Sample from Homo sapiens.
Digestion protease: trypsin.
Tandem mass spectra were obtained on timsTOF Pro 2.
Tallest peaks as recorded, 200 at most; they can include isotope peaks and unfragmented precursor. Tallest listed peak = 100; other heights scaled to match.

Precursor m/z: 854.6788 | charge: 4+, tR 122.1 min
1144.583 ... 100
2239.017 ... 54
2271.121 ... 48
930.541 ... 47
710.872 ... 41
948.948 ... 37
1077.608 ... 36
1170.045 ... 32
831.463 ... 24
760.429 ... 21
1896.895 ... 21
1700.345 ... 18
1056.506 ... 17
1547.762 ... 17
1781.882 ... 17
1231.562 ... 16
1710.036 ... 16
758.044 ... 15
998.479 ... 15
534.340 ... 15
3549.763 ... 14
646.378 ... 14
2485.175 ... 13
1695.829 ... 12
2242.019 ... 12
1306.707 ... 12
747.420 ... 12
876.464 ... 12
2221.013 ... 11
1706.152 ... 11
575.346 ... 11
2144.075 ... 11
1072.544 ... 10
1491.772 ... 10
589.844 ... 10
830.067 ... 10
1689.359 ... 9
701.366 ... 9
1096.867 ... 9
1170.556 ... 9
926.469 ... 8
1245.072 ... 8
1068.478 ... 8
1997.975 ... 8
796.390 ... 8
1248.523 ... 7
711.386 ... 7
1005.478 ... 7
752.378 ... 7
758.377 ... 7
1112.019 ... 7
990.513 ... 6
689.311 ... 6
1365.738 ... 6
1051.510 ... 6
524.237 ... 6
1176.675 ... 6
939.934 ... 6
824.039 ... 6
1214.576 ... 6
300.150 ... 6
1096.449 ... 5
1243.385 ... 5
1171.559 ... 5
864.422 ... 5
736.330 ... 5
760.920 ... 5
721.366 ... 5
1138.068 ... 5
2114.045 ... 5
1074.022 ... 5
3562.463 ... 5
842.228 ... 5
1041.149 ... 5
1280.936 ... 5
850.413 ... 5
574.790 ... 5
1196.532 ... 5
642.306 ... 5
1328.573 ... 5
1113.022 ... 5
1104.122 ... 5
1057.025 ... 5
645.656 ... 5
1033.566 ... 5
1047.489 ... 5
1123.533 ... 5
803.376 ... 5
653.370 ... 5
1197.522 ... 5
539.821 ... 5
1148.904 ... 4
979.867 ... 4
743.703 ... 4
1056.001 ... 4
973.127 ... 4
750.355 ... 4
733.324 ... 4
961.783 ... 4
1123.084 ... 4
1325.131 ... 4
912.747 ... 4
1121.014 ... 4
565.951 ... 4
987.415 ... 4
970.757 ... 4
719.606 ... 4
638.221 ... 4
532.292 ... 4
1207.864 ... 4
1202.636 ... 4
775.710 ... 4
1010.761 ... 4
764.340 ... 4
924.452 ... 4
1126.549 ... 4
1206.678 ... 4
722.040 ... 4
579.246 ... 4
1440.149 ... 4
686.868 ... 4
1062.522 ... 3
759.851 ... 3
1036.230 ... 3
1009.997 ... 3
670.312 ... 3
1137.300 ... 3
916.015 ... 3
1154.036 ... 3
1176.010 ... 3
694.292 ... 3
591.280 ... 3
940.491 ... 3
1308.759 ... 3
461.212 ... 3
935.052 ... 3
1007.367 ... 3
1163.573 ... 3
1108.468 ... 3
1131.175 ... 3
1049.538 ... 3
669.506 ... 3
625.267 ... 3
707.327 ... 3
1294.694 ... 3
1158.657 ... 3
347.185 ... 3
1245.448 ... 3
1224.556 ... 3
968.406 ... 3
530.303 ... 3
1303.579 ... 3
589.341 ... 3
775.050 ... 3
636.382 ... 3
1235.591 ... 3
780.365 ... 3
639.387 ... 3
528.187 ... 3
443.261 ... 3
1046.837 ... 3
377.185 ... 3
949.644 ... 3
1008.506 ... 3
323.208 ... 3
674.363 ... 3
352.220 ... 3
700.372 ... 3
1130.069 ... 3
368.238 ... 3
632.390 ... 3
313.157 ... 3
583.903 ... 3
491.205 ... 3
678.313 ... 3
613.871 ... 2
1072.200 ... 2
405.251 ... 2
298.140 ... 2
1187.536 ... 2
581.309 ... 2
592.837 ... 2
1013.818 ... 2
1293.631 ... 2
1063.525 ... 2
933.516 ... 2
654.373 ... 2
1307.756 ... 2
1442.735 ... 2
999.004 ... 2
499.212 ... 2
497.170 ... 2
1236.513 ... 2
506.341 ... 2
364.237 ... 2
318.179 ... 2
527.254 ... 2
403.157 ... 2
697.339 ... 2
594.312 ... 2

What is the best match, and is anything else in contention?
LHLGIPEAVFVEDVDSFM(ox)KQPGNETADTVLK - 0.99

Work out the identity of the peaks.
298.140 PEA internal
318.179 AVF internal
364.237 b3
497.170 DSFM(ox) internal
499.212 PGNET internal
506.341 a5
530.303 b10-H2O^2
534.340 b5
575.346 y5
646.378 y6
653.370 b12^2
710.872 b13^2
747.420 y7
758.044 b20^3
758.377 b20^3 M+1
760.429 b7
780.365 y21^3
831.463 b8
850.413 prec-NH3^4
876.464 y8
930.541 b9
939.934 y17-H2O^2
948.948 y17^2
990.513 y9
998.479 y18^2
1008.506 b18^2
1047.489 y19-NH3^2
1056.001 y19^2
1072.544 b19^2
1077.608 b10
1112.019 y20-NH3^2
1144.583 y11
1158.657 b11-H2O
1170.045 y21^2
1170.556 y21^2 M+1
1176.675 b11
1547.762 y14
1781.882 y16
1896.895 y17
1997.975 b18-H2O
2144.075 b19

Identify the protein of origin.
Prefoldin subunit 3 (VBP1, P61758), residues 21 to 51.

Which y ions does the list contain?
y5, y6, y7, y8, y9, y11, y14, y16, y17, y18, y19 and y21.

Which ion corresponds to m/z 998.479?
m/z: 998.479 | Ion: y18^2 | Description: the last 18 residues (VDSFMKQPGNETADTVLK), charge 2+

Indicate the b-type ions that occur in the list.
b3, b5, b7, b8, b9, b10, b11, b12, b13, b18, b19 and b20.